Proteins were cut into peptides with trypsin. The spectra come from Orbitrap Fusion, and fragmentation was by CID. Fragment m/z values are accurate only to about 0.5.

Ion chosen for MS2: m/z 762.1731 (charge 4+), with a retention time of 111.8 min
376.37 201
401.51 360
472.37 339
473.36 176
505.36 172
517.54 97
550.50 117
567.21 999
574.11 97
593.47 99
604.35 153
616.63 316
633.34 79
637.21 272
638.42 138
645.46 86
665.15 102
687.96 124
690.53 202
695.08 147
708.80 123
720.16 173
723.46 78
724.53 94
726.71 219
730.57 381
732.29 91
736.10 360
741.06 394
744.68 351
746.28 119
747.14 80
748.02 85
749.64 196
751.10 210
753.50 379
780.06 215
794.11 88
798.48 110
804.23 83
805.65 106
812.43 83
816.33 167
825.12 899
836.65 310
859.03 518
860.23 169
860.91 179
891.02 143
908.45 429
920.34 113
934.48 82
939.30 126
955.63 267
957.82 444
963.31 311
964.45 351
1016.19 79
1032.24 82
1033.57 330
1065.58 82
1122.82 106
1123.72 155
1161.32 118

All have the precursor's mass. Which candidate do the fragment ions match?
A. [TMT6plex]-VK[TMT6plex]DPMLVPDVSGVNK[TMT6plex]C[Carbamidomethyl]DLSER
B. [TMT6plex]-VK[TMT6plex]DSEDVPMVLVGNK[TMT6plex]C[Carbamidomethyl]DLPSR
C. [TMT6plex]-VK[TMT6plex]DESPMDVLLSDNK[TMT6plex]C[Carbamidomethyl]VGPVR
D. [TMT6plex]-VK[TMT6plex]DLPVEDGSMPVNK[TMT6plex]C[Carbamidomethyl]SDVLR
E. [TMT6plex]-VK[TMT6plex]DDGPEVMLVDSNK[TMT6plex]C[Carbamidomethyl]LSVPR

Candidate B, [TMT6plex]-VK[TMT6plex]DSEDVPMVLVGNK[TMT6plex]C[Carbamidomethyl]DLPSR.

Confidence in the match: 99%
Fragment matches: b(3)++ (401.51) | y(4)+ (472.37) | b(6)++ (567.21) | b(7)++ (616.63) | b(8)++ (665.15) | y(10)++ (687.96) | b(9)++ (730.57) | y(11)++ (744.68) | b(10)++ (780.06) | y(12)++ (794.11) | b(11)++ (836.65) | y(14)++ (908.45) | y(15)++ (957.82)